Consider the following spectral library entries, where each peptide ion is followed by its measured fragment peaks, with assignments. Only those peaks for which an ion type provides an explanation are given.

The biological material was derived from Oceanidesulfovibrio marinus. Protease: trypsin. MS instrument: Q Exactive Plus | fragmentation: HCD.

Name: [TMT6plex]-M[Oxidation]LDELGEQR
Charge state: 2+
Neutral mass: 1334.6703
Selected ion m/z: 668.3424
158.092,1% [y1-NH3] 175.119,7% [y1]
230.170,11% [whole tag] 286.150,2% [y2-NH3]
303.177,11% [y2] 377.204,1% [b1]
541.317,5% [b3-CH4SO] 602.324,2% [y5]
605.320,1% [b3] 636.343,100% [p-CH4SO^2]
659.337,2% [p-H2O^2] 670.360,2% [b4-CH4SO]
731.367,5% [y6] 783.446,1% [b5-CH4SO]
959.476,1% [y8] 969.507,4% [b7-CH4SO]
1033.509,1% [b7]
//
Estimated confidence: 99%

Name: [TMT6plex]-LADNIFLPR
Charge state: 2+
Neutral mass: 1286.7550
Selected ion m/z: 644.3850
120.081,58% [imm F] 175.119,48% [y1]
230.170,100% [whole tag] 255.145,66% [y2-NH3]
272.171,32% [y2] 315.259,20% [a1]
343.254,40% [b1] 414.292,13% [b2]
529.318,62% [b3] 756.446,41% [b5]
759.451,62% [y6] 874.484,15% [y7]
903.513,38% [b6] 945.516,28% [y8]
1016.597,26% [b7]
//
Estimated confidence: 99%